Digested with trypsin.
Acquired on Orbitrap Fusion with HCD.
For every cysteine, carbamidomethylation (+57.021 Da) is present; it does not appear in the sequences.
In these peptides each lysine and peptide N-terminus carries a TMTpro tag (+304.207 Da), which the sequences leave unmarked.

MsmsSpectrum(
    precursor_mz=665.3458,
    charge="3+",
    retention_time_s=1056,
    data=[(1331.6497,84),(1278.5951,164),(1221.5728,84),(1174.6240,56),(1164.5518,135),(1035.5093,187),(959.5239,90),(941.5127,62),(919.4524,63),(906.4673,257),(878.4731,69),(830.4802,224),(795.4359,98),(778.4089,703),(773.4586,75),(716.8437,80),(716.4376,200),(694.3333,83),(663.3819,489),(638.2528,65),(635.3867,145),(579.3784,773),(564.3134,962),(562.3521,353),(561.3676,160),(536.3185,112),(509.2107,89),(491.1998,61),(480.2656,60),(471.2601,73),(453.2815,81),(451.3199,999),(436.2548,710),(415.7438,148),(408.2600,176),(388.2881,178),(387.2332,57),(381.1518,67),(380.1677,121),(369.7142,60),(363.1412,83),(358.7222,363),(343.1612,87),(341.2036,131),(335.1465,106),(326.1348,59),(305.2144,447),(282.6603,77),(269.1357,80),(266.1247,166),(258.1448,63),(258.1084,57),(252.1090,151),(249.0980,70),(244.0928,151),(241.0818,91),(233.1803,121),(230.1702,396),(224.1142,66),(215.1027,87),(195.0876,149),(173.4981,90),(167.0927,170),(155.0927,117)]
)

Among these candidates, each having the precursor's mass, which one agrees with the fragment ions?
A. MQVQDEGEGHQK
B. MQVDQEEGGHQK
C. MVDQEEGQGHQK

Selected: B, MQVDQEEGGHQK. The b and y ion matches total 16 for A, 20 for B and 10 for C.

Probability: 99%
Assigned peaks: 451.3199 y_1, 564.3134 b_2, 579.3784 y_2, 436.2548 b_1, 778.4089 b_4, 663.3819 b_3, 305.2144 intact tag, 358.7222 y_3^2, 562.3521 y_2-NH3, 906.4673 b_5, 830.4802 y_5, 716.4376 y_3, 1035.5093 b_6, 408.2600 a_1, 167.0927 internal-GH-CO, 266.1247 internal-HQ, 1278.5951 b_9, 561.3676 y_2-H2O, 252.1090 internal-GGH, 244.0928 internal-DQ, 195.0876 internal-GH, 415.7438 y_5^2, 635.3867 a_3, 1164.5518 b_7, 380.1677 internal-GGHQ, 536.3185 a_2, 959.5239 y_6, 343.1612 internal-QVD, 215.1027 internal-VD, 1331.6497 y_9, 1221.5728 b_8, 773.4586 y_4, 471.2601 y_6-H2O^2, 878.4731 a_5, 381.1518 internal-EGGH, 941.5127 y_6-H2O, 480.2656 y_6^2, 387.2332 y_4^2, 258.1084 internal-QE